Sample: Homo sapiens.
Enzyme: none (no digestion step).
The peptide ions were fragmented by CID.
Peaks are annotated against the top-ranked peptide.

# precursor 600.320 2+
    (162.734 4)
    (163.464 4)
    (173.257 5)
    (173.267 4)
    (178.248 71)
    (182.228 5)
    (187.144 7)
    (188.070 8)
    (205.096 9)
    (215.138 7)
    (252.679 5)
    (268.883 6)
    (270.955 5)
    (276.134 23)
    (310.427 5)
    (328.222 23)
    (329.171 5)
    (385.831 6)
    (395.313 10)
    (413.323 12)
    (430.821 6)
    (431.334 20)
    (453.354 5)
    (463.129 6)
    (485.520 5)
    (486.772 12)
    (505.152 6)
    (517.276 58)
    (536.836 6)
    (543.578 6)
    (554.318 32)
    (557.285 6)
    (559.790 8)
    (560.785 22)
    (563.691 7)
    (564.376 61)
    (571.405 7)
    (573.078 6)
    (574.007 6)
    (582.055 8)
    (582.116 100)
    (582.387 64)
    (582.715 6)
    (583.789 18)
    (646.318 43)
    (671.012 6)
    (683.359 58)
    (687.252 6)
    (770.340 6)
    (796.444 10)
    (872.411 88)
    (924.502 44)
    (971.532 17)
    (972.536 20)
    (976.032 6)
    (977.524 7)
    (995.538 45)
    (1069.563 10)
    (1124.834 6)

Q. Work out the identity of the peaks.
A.
| m/z | ion |
|---|---|
| 205.096 | y1 +W |
| 276.134 | y2 +A |
| 517.276 | y4 +LQ |
| 646.318 | y5 +E |
| 872.411 | y7 +PE |
| 215.138 | b2 +TI |
| 328.222 | b3 +L |
| 554.318 | b5 +PE |
| 683.359 | b6 +E |
| 796.444 | b7 +L |
| 924.502 | b8 +Q |
| 995.538 | b9 +A |
| 977.524 | b9-H2O |
| 187.144 | a2 |

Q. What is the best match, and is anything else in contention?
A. TILPEELQAW (99%)

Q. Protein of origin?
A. Zinc finger protein 394 (ZNF394, Q53GI3), residues 114 to 123 (shared; other genes: 3).

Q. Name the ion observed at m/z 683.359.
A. The peak at m/z 683.359 belongs to b6, i.e. the first 6 residues (TILPEE), charge 1+.

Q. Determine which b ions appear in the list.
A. b2, b3, b5, b6, b7, b8 and b9.

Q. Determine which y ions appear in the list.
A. y1, y2, y4, y5 and y7.